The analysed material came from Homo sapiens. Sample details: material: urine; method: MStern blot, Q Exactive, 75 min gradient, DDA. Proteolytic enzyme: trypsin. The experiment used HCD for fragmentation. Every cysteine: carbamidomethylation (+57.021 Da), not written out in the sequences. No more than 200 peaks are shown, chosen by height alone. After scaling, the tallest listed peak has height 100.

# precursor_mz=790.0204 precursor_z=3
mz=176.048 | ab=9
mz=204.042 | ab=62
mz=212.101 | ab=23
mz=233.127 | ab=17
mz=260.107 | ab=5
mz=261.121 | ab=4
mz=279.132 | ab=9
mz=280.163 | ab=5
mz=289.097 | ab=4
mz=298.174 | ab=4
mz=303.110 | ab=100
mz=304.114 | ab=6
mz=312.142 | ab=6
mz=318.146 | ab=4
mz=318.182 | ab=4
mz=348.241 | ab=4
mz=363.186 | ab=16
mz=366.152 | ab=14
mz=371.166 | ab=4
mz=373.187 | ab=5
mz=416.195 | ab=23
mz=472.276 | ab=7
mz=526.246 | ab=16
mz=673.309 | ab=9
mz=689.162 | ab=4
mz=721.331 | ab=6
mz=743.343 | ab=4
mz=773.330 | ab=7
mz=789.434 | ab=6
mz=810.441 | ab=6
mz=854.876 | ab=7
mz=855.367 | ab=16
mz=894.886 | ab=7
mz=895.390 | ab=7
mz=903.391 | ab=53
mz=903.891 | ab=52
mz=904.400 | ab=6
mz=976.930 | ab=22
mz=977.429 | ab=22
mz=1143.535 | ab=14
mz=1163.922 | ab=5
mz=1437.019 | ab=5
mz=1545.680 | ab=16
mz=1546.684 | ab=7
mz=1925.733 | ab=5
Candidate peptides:
1. (carb)-CVLFPYGGCQGNGNKFYSEK (99%)
Modifications: carbamylation on the N-terminus; Elemental formula: C104H150N28O32S2; Monoisotopic mass: 2367.0412 Da; Matched intensity: 77%; Backbone bonds with an ion: 10 of 19; From protein: Protein AMBP (AMBP, P02760); Taxon: Homo sapiens; Precursor neutral mass: 2367.039 Da
Peak assignments:
y3	363.186
y4	526.246
y5	673.309
y10	1143.535
y14	1545.680
y14^2	773.330
y15^2	854.876
y16^2	903.391
y17^2	976.930
b1	204.042
b2	303.110
b3	416.195
y16-NH3^2	894.886
a1	176.048
PY-CO internal	233.127
PY internal	261.121
CQ internal	289.097
PYG internal	318.146
b2 iso1	304.114
y16-NH3^2 iso1	895.390
y16^2 iso1	903.891
y16^2 iso2	904.400
y17^2 iso1	977.429
y14 iso1	1546.684